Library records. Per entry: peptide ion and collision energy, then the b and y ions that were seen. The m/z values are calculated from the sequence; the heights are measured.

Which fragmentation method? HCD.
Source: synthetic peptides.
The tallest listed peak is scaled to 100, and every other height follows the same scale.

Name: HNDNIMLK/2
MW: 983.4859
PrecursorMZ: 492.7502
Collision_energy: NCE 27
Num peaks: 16
147.113 68 y_1
252.109 32 b_2
260.197 53 y_2
297.635 7 b_5²⁺
363.155 10 b_6²⁺
367.136 11 b_3
391.237 22 y_3
419.697 1 b_7²⁺
481.179 19 b_4
504.321 4 y_4
594.263 91 b_5
618.364 13 y_5
725.304 100 b_6
733.391 32 y_6
838.388 44 b_7
847.434 95 y_7

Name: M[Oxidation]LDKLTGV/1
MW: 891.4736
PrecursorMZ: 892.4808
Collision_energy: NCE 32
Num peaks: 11
175.108 2 y_2
261.127 86 b_2
276.155 6 y_3
376.154 86 b_3
504.249 58 b_4
517.334 43 y_5
617.333 100 b_5
632.361 26 y_6
718.380 46 b_6
745.445 6 y_7
775.402 14 b_7

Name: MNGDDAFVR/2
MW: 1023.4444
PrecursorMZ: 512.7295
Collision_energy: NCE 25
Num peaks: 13
175.119 15 y_1
246.091 34 b_2
274.187 10 y_2
303.112 5 b_3
418.139 3 b_4
421.256 20 y_3
447.209 12 y_8²⁺
492.293 25 y_4
533.166 1 b_5
607.320 36 y_5
722.347 15 y_6
779.368 100 y_7
893.411 65 y_8

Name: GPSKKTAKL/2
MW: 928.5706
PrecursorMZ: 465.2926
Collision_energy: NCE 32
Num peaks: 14
132.102 8 y_1
155.081 28 b_2
242.114 14 b_3
260.197 18 y_2
331.234 7 y_3
370.208 6 b_4
399.745 100 b_8²⁺
432.282 6 y_4
436.782 13 y_8²⁺
498.303 13 b_5
560.377 17 y_5
670.388 31 b_7
688.472 12 y_6
775.504 35 y_7

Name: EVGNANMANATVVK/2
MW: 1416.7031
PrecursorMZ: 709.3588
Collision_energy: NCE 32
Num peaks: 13
147.113 46 y_1
229.118 32 b_2
246.181 40 y_2
345.250 24 y_3
446.297 36 y_4
517.334 28 y_5
631.377 55 y_6
702.414 96 y_7
833.455 74 y_8
947.498 100 y_9
1018.535 60 y_10
1132.578 7 y_11
1189.599 62 y_12

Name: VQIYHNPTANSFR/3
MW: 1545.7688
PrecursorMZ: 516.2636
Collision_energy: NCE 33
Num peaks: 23
175.119 12 y_1
228.134 57 b_2
321.174 2 b_5²⁺
322.187 4 y_2
341.218 5 b_3
378.195 6 b_6²⁺
396.704 14 y_7²⁺
409.219 9 y_3
453.725 3 y_8²⁺
477.246 3 b_8²⁺
522.255 43 y_9²⁺
523.262 26 y_4
594.299 43 y_5
603.786 15 y_10²⁺
641.341 3 b_5
660.328 22 y_11²⁺
695.347 15 y_6
724.357 8 y_12²⁺
755.383 6 b_6
792.400 100 y_7
906.443 43 y_8
1043.502 8 y_9
1206.565 3 y_10

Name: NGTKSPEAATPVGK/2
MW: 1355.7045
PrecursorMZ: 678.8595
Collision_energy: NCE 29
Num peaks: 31
147.113 14 y_1
172.072 8 b_2
204.134 43 y_2
273.119 20 b_3
303.203 6 y_3
393.193 2 b_8²⁺
400.255 100 y_4
401.214 7 b_4
428.712 1 b_9²⁺
435.240 2 y_9²⁺
478.756 1 y_10²⁺
479.235 7 b_10²⁺
488.246 40 b_5
501.303 15 y_5
542.803 14 y_11²⁺
572.340 5 y_6
577.296 2 b_12²⁺
593.327 9 y_12²⁺
621.838 13 y_13²⁺
643.377 7 y_7
714.342 4 b_7
772.420 5 y_8
785.379 7 b_8
856.416 9 b_9
869.473 86 y_9
956.505 72 y_10
957.464 51 b_10
1084.600 19 y_11
1153.585 15 b_12
1185.647 2 y_12
1210.606 4 b_13

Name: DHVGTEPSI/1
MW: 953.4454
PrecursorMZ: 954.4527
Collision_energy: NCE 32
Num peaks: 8
253.093 100 b_2
316.187 35 y_3
352.162 63 b_3
409.183 15 b_4
510.231 10 b_5
639.273 34 b_6
702.367 4 y_7
839.426 6 y_8

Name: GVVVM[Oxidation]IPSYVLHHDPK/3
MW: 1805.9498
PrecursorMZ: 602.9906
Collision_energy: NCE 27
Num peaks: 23
147.113 4 y_1
157.097 24 b_2
244.166 100 y_2
256.166 40 b_3
355.234 6 b_4
359.193 2 y_3
496.251 4 y_4
502.269 5 b_5
548.283 1 y_9²⁺
596.809 56 y_10²⁺
615.353 5 b_6
633.310 5 y_5
653.351 28 y_11²⁺
712.406 4 b_7
726.869 62 y_12²⁺
746.394 4 y_6
776.403 58 y_13²⁺
782.403 5 b_14²⁺
825.937 28 y_14²⁺
845.463 2 y_7
1095.558 2 y_9
1192.611 27 y_10
1305.695 2 y_11

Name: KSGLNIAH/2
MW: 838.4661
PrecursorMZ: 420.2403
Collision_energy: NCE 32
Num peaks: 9
156.077 100 y_1
227.114 30 y_2
340.198 9 y_3
454.241 6 y_4
500.283 8 b_5
613.367 7 b_6
624.346 13 y_6
684.404 11 b_7
711.378 31 y_7

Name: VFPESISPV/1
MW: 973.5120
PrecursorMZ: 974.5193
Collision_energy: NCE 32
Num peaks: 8
215.139 100 y_2
247.144 33 b_2
302.171 56 y_3
473.239 12 b_4
560.271 27 b_5
673.356 33 b_6
728.383 95 y_7
760.388 14 b_7

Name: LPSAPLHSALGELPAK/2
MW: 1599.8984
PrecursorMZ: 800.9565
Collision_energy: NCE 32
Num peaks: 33
147.113 22 y_1
211.144 14 b_2
218.150 13 y_2
298.176 10 b_3
315.203 100 y_3
369.213 14 b_4
428.287 21 y_4
466.266 5 b_5
511.785 15 y_10²⁺
568.327 3 y_11²⁺
579.350 4 b_6
587.317 15 b_12²⁺
614.351 10 y_6
616.854 32 y_12²⁺
643.859 4 b_13²⁺
652.372 16 y_13²⁺
695.888 9 y_14²⁺
716.409 6 b_7
727.435 7 y_7
744.414 51 y_15²⁺
798.472 11 y_8
803.441 5 b_8
874.478 8 b_9
885.504 25 y_9
987.562 7 b_10
1022.563 20 y_10
1135.647 5 y_11
1173.626 40 b_12
1232.700 48 y_12
1286.710 33 b_13
1303.737 5 y_13
1390.769 15 y_14
1454.800 3 b_15

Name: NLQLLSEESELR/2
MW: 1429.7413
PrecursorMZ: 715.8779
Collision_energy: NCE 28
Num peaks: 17
175.119 7 y_1
228.134 23 b_2
288.203 9 y_2
356.193 62 b_3
417.246 3 y_3
469.277 31 b_4
481.743 1 y_8²⁺
504.278 12 y_4
582.361 6 b_5
602.314 5 y_10²⁺
633.320 16 y_5
669.393 1 b_6
762.363 23 y_6
849.395 100 y_7
962.479 85 y_8
1075.563 69 y_9
1203.622 35 y_10

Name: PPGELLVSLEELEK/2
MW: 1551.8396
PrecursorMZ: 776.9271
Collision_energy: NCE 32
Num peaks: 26
147.113 69 y_1
195.113 10 b_2
252.134 10 b_3
276.155 63 y_2
381.177 54 b_4
389.239 50 y_3
494.261 41 b_5
518.282 54 y_4
607.345 52 b_6
647.325 22 y_5
706.413 82 b_7
728.401 93 y_13²⁺
760.409 16 y_6
793.445 30 b_8
847.441 88 y_7
906.529 34 b_9
946.509 87 y_8
1035.572 59 b_10
1059.593 64 y_9
1164.615 100 b_11
1172.677 31 y_10
1277.699 23 b_12
1301.720 8 y_11
1358.741 39 y_12
1406.741 24 b_13
1455.794 33 y_13